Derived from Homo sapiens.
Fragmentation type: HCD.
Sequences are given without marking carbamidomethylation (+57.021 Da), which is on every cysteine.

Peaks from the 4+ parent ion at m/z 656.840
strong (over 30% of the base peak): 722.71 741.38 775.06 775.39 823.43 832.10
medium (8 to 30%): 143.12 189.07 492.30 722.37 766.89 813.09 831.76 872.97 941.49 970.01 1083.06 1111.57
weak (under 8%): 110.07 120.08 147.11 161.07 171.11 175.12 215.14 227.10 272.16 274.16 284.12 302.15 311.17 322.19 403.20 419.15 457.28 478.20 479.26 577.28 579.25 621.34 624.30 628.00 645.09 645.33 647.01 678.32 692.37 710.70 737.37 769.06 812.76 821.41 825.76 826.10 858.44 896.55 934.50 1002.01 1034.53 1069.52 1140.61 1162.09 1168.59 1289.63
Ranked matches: {"MGITGPEGHVLSRPEELEAEAVFR": "90%"}
Modified residues: none
Explained intensity: 87%
Backbone bonds with an ion: 19 of 23
Source protein: Dihydropyrimidinase-related protein 3 (DPYSL3, Q14195)
Taxon: Homo sapiens
Peak annotations: imm(H) = 110.07; imm(F) = 120.08; internal GI-CO = 143.12; a_2+ = 161.07; internal GI = 171.11; y_1+ = 175.12; b_2+ = 189.07; internal IT = 215.14; internal PE = 227.10; internal GIT = 272.16; a_3+ = 274.16; internal GPE = 284.12; b_3+ = 302.15; y_5++ = 311.17; y_2+ = 322.19; b_4+ = 403.20; y_4+ = 492.30; y_5+ = 621.34; y_16+++ = 628.00; y_17+++ = 647.01; y_6+ = 692.37; y_19+++ = 722.37; y_19+++ 13C = 722.71; y_20+++ = 741.38; y_13++ = 766.89; y_21+++ = 775.06; y_21+++ 13C = 775.39; y_22+++ = 812.76; y_22+++ 13C = 813.09; y_7+ = 821.41; y_14++ = 823.43; y_23+++ = 831.76; y_23+++ 13C = 832.10; y_15++ = 872.97; y_8+ = 934.50; y_16++ = 941.49; y_17++ = 970.01; y_18++ = 1034.53; y_19++ = 1083.06; y_20++ = 1111.57; y_21++ = 1162.09; y_11+ = 1289.63